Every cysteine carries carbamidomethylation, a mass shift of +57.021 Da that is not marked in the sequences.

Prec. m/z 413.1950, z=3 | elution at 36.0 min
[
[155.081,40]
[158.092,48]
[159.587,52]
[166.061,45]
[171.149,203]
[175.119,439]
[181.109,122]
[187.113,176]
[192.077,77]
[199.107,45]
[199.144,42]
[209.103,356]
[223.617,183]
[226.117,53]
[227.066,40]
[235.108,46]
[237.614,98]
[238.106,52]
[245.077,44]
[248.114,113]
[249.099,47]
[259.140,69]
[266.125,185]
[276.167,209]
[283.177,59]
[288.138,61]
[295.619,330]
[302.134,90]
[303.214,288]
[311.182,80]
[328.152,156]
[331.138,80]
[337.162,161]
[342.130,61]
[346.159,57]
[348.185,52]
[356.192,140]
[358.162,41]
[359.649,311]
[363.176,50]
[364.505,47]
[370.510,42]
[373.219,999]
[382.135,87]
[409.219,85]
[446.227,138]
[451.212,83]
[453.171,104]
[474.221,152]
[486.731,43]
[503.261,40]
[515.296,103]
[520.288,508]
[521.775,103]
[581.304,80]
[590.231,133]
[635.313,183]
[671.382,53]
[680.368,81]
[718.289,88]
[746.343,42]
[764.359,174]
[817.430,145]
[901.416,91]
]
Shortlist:
1) GAHAHEDFPTR, probability 99%
Elemental formula: C53H76N18O17
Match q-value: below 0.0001
Organism: Ruegeria pomeroyi
Residues the ladder does not order: G1-A2
Marked peaks:
[
[155.081,40] = unknown
[158.092,48] = y1-NH3
[159.587,52] = unknown
[166.061,45] = unknown
[171.149,203] = unknown
[175.119,439] = y1
[181.109,122] = AH-CO internal
[187.113,176] = y3²⁺
[192.077,77] = unknown
[199.107,45] = PT internal
[199.144,42] = unknown
[209.103,356] = AH internal
[223.617,183] = unknown
[226.117,53] = unknown
[227.066,40] = ED-H2O internal
[235.108,46] = unknown
[237.614,98] = b5²⁺
[238.106,52] = unknown
[245.077,44] = ED internal
[248.114,113] = b3-H2O
[249.099,47] = unknown
[259.140,69] = y2-NH3
[266.125,185] = b3
[276.167,209] = y2
[283.177,59] = unknown
[288.138,61] = unknown
[295.619,330] = unknown
[302.134,90] = b6²⁺
[303.214,288] = unknown
[311.182,80] = unknown
[328.152,156] = unknown
[331.138,80] = unknown
[337.162,161] = b4
[342.130,61] = unknown
[346.159,57] = unknown
[348.185,52] = unknown
[356.192,140] = y3-NH3
[358.162,41] = unknown
[359.649,311] = b7²⁺
[363.176,50] = unknown
[364.505,47] = unknown
[370.510,42] = y9³⁺
[373.219,999] = y3
[382.135,87] = HED internal
[409.219,85] = unknown
[446.227,138] = a5
[451.212,83] = y7²⁺
[453.171,104] = AHED internal
[474.221,152] = b5
[486.731,43] = y8²⁺
[503.261,40] = y4-NH3
[515.296,103] = unknown
[520.288,508] = y4
[521.775,103] = unknown
[581.304,80] = unknown
[590.231,133] = unknown
[635.313,183] = y5
[671.382,53] = unknown
[680.368,81] = unknown
[718.289,88] = b7
[746.343,42] = y6-H2O
[764.359,174] = y6
[817.430,145] = unknown
[901.416,91] = y7
]

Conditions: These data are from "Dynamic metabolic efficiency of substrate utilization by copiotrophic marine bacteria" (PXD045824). Organisms in this study: Alteromonas macleodii and Ruegeria pomeroyi DSS-3. Recorded for this sample: strain: DSS-3; material: cells; medium: acetate. The protease used was trypsin. The measurements were made on Orbitrap Fusion.